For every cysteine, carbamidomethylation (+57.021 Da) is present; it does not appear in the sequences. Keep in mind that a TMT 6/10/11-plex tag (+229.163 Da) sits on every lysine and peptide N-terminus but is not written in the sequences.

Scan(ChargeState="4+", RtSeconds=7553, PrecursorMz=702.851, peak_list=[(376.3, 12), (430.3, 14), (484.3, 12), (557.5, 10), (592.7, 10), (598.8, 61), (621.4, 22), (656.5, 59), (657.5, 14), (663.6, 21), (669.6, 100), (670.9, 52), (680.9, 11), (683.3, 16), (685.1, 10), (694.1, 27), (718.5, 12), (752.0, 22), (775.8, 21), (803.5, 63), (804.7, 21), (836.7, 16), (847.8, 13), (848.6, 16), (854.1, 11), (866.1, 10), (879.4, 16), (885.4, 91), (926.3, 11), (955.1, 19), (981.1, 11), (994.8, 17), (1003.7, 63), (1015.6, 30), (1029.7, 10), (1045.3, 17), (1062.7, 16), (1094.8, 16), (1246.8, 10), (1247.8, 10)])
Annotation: y4 484.3; y5 +H 621.4; y7 +QV 848.6; y12²⁺ 683.3; y13²⁺ +H 752.0; y15²⁺ +GF 854.1; y16³⁺ +S 598.8; y17²⁺ +D 955.1; y18²⁺ +P 1003.7; y18³⁺ 669.6; y19³⁺ +F 718.5; y22²⁺ +LPE 1246.8; b2 +SL 430.3; b4 +PE 656.5; b5 +F 803.5; b7 +PD 1015.6; b14²⁺ 866.1; b16²⁺ +TE 981.1; b17²⁺ +Q 1045.3; b18²⁺ +V 1094.8; b19³⁺ +H 775.8; b22³⁺ +SLQ 885.4; b4+i 657.5; b5+i 804.7
Candidate: SLPEFPDSGFHSSLTEQVHSLQH, probability 99%
Molecular formula: C122[13C]4H187N32[15N]O40; Calculated monoisotopic mass: 2807.3718 Da; Matched intensity: 74%; Protein match: Centrosomal protein of 97 kDa (CEP97, Q8IW35); Measured neutral mass: 2807.375 Da; Residues the ladder does not order: P3-E4, G9-F10, S12-L14, T15-E16, S20-Q22

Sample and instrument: This sample is of Homo sapiens origin. The sample: run type: fraction series; strain: Jurkat; material: cells; health: T-cell acute lymphoblastic leukemia cell line; time: 4 hours; tmt channels: vehicle (DMSO) x3, ALV1 1 µM, ALV2 1 µM; fraction: 22. Cleaved with trypsin. Mass spectrometer Orbitrap Fusion Lumos, fragmentation CID. Expect fragment mass errors of up to 0.5 m/z.